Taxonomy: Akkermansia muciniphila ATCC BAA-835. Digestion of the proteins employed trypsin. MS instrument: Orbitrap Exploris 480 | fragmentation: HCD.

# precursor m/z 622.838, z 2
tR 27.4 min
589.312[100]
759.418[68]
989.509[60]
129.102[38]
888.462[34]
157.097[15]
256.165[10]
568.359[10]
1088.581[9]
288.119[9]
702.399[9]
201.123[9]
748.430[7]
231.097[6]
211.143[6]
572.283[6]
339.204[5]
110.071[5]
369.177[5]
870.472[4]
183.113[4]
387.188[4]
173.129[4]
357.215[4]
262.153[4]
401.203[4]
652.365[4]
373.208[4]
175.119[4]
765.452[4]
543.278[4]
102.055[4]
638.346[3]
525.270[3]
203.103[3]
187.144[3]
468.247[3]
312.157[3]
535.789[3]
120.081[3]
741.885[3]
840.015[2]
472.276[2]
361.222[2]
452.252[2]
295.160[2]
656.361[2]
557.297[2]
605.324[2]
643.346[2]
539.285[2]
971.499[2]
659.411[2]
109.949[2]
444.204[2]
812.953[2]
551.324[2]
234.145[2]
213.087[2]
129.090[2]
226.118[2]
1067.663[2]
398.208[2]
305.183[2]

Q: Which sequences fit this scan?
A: {"GVVTEGIPMVSR": 0.99}

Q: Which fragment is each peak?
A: 102.055 [imm. E] | 129.102 [a2] | 157.097 [b2] | 173.129 [VT-CO internal] | 175.119 [y1] | 183.113 [VT-H2O internal] | 201.123 [VT internal] | 203.103 [TE-CO internal] | 211.143 [IP internal] | 213.087 [TE-H2O internal] | 231.097 [TE internal] | 256.165 [b3] | 262.153 [y2] | 288.119 [TEG internal] | 339.204 [b4-H2O] | 357.215 [b4] | 361.222 [y3] | 387.188 [VTEG internal] | 401.203 [TEGI internal] | 468.247 [b5-H2O] | 525.270 [b6-H2O] | 535.789 [y10-H2O++] | 543.278 [b6] | 572.283 [y5-NH3] | 589.312 [y5] | 638.346 [b7-H2O] | 656.361 [b7] | 702.399 [y6] | 759.418 [y7] | 888.462 [y8] | 971.499 [y9-H2O] | 989.509 [y9] | 1088.581 [y10]

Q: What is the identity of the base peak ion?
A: The ion y5 accounts for m/z 589.312: the last 5 residues (PMVSR), charge 1+.